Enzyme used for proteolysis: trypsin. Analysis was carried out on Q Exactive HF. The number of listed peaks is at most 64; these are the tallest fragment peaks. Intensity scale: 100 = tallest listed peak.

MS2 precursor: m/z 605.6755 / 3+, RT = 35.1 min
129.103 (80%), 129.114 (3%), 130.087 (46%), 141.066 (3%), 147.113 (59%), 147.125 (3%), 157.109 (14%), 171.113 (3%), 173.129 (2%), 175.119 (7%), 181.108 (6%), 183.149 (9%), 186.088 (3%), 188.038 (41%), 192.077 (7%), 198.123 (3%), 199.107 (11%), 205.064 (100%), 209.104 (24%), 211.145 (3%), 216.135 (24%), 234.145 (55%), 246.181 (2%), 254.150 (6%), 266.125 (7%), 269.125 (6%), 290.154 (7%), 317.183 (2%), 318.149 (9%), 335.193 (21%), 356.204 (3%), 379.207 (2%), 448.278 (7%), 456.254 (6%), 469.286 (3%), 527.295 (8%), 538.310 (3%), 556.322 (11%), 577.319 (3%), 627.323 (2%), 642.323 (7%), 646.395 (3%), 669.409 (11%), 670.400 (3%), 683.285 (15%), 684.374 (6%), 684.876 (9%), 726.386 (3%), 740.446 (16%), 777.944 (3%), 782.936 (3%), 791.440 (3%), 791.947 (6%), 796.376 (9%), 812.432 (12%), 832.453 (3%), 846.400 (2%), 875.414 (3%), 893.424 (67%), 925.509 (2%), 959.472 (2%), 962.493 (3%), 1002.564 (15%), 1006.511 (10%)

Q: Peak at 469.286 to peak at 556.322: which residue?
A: The gap is 87.036, which matches serine (S), residue mass 87.032.

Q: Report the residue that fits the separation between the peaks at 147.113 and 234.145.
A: The two peaks differ by 87.032; this matches serine (S), residue mass 87.032.

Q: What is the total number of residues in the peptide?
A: The peptide has 16 residues.

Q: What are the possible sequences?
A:
- RQAISLAINRDEITSK [0.99]

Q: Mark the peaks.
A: 129.103: y1-H2O; 129.114: a1; 130.087: y1-NH3; 147.113: y1; 216.135: y2-H2O; 234.145: y2; 317.183: y3-H2O; 335.193: y3; 356.204: b3; 448.278: y4; 469.286: b4; 538.310: b5-H2O; 556.322: b5; 577.319: y5; 669.409: b6; 684.374: b12^2+; 684.876: b12^2+ 13C; 740.446: b7; 791.440: b14^2+; 791.947: b14^2+ 13C; 962.493: y8
Likely co-fragmented peptide: AHGLGEPVGFVK, charge 2, m/z 605.83; its peaks: 209.104: b2; 246.181: y2; 266.125: b3; 379.207: b4; 646.395: y6; 832.453: y8; 1002.564: y10